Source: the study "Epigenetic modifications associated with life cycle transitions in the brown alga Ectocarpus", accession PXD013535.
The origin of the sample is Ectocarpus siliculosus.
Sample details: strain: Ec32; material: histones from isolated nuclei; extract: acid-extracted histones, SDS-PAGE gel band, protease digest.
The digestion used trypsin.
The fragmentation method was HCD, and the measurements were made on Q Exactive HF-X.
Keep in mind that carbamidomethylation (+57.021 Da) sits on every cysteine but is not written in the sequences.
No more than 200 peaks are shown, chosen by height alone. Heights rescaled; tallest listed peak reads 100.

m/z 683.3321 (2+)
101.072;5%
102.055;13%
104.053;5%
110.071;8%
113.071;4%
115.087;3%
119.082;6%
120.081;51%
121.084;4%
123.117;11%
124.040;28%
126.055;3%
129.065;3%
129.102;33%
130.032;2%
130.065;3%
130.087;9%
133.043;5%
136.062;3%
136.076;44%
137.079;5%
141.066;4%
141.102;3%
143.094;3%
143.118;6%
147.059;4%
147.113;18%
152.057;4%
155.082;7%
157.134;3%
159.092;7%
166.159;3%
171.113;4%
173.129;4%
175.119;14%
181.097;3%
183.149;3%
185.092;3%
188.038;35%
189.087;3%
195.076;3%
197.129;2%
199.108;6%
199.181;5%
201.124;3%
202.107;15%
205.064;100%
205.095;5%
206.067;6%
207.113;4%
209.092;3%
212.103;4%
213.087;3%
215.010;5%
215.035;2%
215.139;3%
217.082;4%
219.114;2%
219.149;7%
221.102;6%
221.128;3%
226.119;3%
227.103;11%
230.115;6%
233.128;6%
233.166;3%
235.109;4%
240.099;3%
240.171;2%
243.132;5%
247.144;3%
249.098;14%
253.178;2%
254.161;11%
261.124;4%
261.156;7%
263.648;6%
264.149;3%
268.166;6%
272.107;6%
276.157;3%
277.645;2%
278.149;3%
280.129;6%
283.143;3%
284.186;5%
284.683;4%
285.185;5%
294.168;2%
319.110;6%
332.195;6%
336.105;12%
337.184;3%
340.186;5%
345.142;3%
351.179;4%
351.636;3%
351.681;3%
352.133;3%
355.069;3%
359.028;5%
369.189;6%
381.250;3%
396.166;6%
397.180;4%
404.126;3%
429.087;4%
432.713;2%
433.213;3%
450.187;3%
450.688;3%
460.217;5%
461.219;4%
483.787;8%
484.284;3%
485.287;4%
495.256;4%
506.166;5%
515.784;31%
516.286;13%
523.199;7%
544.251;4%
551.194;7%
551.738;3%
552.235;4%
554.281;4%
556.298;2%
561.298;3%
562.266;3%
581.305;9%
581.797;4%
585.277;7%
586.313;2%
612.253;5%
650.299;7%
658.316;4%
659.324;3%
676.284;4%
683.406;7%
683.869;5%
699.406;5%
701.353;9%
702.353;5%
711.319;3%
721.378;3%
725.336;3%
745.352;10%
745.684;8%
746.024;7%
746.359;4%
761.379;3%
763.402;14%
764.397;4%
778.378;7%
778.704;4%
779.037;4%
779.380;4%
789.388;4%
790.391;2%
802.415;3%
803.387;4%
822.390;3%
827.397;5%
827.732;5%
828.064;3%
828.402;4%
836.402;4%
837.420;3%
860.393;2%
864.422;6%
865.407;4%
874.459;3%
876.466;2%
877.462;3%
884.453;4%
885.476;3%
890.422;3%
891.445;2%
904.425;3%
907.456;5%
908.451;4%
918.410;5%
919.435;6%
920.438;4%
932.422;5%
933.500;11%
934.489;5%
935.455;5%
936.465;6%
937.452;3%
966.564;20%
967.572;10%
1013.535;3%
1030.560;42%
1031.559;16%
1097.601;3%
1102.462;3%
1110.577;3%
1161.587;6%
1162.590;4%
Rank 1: GM(ox)MPGILNM(ox)LEK
P(correct): 0.90
Other contenders: none found
PTMs: oxidation on M2 and oxidation on M9 | Monoisotopic mass: 1364.6502 Da | Backbone bonds with an ion: 6 of 11 | Source protein: ferredoxin--NADP(+) reductase (Esi_0112_0005, D8LCX8) | Observed mass: 1364.650 Da | Order not fixed by the main ion series: G1-M2, G5-I6, L7-L10
What each peak is: [(102.055, "immonium E"), (104.053, "immonium M"), (129.102, "y1-H2O"), (130.087, "y1-NH3"), (141.066, "b2-CH4SO"), (147.113, "y1"), (205.064, "b2"), (206.067, "b2 13C"), (268.166, "int(PGI)"), (272.107, "b3-CH4SO"), (276.157, "y2"), (336.105, "b3"), (381.250, "int(PGIL)"), (483.787, "y9-CH4SO 2+"), (484.284, "y9-CH4SO 2+ 13C"), (515.784, "y9 2+"), (516.286, "y9 2+ 13C"), (581.305, "y10 2+"), (699.406, "y6-CH4SO"), (763.402, "y6"), (933.500, "y8"), (966.564, "y9-CH4SO"), (967.572, "y9-CH4SO 13C"), (1013.535, "y9-NH3"), (1030.560, "y9"), (1031.559, "y9 13C"), (1097.601, "y10-CH4SO")]
Likely co-fragmented peptide: RHPYFYAPELLYYANK/3 at m/z 682.35, with y2 261.156, b2 294.168, y3 332.195, y4 495.256, b4 554.281, y5 658.316, b5 701.353, b7 935.455, y9 1110.577